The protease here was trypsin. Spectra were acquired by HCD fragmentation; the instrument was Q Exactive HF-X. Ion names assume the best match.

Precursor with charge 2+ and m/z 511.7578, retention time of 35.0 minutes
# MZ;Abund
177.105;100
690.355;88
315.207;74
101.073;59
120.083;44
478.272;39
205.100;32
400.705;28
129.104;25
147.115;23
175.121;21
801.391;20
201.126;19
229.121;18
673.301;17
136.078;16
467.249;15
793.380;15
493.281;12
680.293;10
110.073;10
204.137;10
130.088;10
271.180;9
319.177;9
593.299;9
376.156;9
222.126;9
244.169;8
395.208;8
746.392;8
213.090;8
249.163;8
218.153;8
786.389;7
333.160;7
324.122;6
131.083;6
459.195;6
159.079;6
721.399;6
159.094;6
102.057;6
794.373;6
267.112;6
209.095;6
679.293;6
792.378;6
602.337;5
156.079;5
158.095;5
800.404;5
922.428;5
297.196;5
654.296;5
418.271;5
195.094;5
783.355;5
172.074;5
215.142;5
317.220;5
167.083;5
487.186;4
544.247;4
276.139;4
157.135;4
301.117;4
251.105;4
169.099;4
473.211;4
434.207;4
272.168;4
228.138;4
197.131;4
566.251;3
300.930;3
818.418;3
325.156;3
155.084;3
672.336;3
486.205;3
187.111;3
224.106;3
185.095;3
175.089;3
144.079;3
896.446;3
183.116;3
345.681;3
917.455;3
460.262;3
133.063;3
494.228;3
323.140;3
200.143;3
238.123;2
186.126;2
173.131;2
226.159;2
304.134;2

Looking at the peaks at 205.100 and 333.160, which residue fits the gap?
They sit 128.060 apart, and that matches glutamine (Q) (residue mass 128.059).

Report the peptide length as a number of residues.
It has 9 residues.

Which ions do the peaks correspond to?
147.115 [y1 +K], 218.153 [y2 +A], 315.207 [y3 +P], 478.272 [y4 +Y], 593.299 [y5 +D], 690.355 [y6 +P], 345.681 [y6 2+], 818.418 [y7 +Q], 205.100 [b2 +GF], 333.160 [b3 +Q], 129.104 [y1-H2O], 130.088 [y1-NH3], 200.143 [y2-H2O], 201.126 [y2-NH3], 297.196 [y3-H2O], 460.262 [y4-H2O], 800.404 [y7-H2O], 801.391 [y7-NH3], 400.705 [y7-H2O 2+], 177.105 [a2], 169.099 [internal PA], 185.095 [internal PD-CO], 213.090 [internal PD], 276.139 [internal FQ], 376.156 [internal PDY], 473.211 [internal PDYP], 544.247 [internal PDYPA], 101.073 [immonium Q], 120.083 [immonium F], 136.078 [immonium Y]

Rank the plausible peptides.
#1 GFQPDYPAK: 99%
Likely co-fragmented peptide: VEINMDGSR/2 at m/z 510.75, with 175.121 [y1], 229.121 [b2], 319.177 [y3], 434.207 [y4], 679.293 [y6], 792.378 [y7]